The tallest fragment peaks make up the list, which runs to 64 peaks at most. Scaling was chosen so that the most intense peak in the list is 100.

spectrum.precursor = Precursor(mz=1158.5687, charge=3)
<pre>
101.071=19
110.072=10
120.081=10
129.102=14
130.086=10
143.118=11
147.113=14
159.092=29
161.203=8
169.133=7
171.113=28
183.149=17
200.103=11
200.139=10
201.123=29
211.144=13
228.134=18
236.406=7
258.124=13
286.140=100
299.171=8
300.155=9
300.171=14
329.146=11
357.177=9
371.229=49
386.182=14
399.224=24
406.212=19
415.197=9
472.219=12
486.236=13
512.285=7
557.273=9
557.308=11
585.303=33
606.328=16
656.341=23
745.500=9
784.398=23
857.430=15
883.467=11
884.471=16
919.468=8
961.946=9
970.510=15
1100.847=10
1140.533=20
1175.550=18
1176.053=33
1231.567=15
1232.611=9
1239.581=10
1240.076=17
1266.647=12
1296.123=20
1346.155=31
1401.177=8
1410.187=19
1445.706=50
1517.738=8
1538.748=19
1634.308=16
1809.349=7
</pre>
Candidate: VADIWAQVLQAEQVGAYDHFFDIGGHSLAGMK
Reliability: 99%
Alternatives: n/a
Mods: none
Formula: C158H233N41O46S
Precursor error: -0.9 ppm
Explained intensity: 71%
Protein's organism: Bacillus subtilis
Measured neutral mass: 3472.684 Da
Ions assigned:
<pre>
101.071=19 [immonium Q]
110.072=10 [immonium H]
120.081=10 [immonium F]
129.102=14 [y1-H2O]
130.086=10 [y1-NH3]
143.118=11 [a2]
147.113=14 [y1]
159.092=29 [immonium W]
161.203=8 [?]
169.133=7 [?]
171.113=28 [b2]
183.149=17 [?]
200.103=11 [internal AQ]
200.139=10 [internal QV-CO]
201.123=29 [internal SL]
211.144=13 [?]
228.134=18 [internal QV]
236.406=7 [?]
258.124=13 [internal WA]
286.140=100 [b3]
299.171=8 [internal AQV]
300.155=9 [internal ADI]
300.171=14 [internal IW]
329.146=11 [internal QAE]
357.177=9 [internal EQV]
371.229=49 [a4]
386.182=14 [internal WAQ]
399.224=24 [b4]
406.212=19 [y4]
415.197=9 [internal DIW]
472.219=12 [?]
486.236=13 [internal ADIW]
512.285=7 [?]
557.273=9 [?]
557.308=11 [a5]
585.303=33 [b5]
606.328=16 [y6]
656.341=23 [b6]
745.500=9 [?]
784.398=23 [b7]
857.430=15 [y9]
883.467=11 [b8]
884.471=16 [?]
919.468=8 [?]
961.946=9 [y18++]
970.510=15 [y10]
1100.847=10 [?]
1140.533=20 [?]
1175.550=18 [y22++]
1176.053=33 [y22++ 13C]
1231.567=15 [?]
1232.611=9 [y12]
1239.581=10 [y23++]
1240.076=17 [y23++ 13C]
1266.647=12 [?]
1296.123=20 [y24++]
1346.155=31 [?]
1401.177=8 [y26-NH3++]
1410.187=19 [?]
1445.706=50 [?]
1517.738=8 [?]
1538.748=19 [?]
1634.308=16 [?]
1809.349=7 [?]
</pre>

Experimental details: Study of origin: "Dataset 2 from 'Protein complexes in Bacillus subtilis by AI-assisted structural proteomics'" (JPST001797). Sample organism: Bacillus subtilis subsp. subtilis str. 168. In-cell DSSO crosslinking, lysis, insoluble debris fraction, tryptic digestion, SCX enrichment/fractionation then peptide SEC; LC-MS/MS on Q Exactive HF with Ultimate 3000 UHPLC. The sample: strain: 168; material: cell debris (insoluble fraction); treatment: in-cell crosslinking with DSSO; fraction: SCX 7, SEC 7. Proteolytic enzyme: trypsin. The peptides were measured on Q Exactive HF.